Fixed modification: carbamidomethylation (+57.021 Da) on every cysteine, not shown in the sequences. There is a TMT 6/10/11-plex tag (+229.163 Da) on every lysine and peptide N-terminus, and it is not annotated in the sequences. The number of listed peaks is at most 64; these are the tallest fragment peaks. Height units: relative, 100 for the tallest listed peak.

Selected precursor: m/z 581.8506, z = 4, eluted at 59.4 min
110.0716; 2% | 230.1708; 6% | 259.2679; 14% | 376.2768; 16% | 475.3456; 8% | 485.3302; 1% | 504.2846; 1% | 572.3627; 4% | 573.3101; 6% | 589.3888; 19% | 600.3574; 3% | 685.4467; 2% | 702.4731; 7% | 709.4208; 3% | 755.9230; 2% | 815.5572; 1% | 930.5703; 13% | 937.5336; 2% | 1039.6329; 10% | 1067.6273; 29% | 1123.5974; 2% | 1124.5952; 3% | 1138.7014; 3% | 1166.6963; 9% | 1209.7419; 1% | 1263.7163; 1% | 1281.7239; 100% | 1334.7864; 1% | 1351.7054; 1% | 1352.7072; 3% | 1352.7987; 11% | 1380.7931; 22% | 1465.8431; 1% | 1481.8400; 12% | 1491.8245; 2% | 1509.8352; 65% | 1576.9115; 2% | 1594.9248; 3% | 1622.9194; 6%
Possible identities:
- VEDKHVDVEIINVK: 50%
- VEDKHVDVEILNVK: 50%
I/L variants: identical fragment masses.
Fragment matches under the best match: b7 1281.7239, b9 1509.8352, b5 1067.6273, b8 1380.7931, y3 589.3888, y1 376.2768, b4 930.5703, a9 1481.8400, a8 1352.7987, a5 1039.6329, b6 1166.6963, y2 475.3456, y4 702.4731, b10 1622.9194, cleaved tag 230.1708, b3 573.3101, y3-NH3 572.3627, a6 1138.7014, a10 1594.9248, int DKHV 709.4208, b9-H2O 1491.8245, imm(H) 110.0716, y4-NH3 685.4467, b7-H2O 1263.7163, y5 815.5572

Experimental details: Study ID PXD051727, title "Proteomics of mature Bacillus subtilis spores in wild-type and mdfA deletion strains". Sample from Bacillus subtilis PY79. Sample conditions: strain: PY79; material: mature spores; extract: high pH reversed-phase peptide fraction; fraction: 4. Digest: trypsin. Spectra were acquired on Orbitrap Fusion.